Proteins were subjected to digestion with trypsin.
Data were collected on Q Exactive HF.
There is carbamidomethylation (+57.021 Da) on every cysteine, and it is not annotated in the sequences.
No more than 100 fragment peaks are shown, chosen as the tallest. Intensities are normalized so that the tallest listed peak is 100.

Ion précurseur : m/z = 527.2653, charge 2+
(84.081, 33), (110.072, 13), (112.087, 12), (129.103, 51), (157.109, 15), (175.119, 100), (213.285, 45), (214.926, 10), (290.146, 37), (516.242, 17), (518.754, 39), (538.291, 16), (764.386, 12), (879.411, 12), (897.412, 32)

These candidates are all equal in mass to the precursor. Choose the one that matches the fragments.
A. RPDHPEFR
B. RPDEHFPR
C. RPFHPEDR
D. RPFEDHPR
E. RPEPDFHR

Select C (RPFHPEDR).

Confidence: 99%
Peak assignments: 110.072 (H immonium); 112.087 (R-NH3 immonium); 157.109 (y1-H2O+); 175.119 (y1+); 290.146 (y2+); 516.242 (y4+); 518.754 (precursor-NH3++); 538.291 (b4+); 764.386 (b6+); 879.411 (b7+)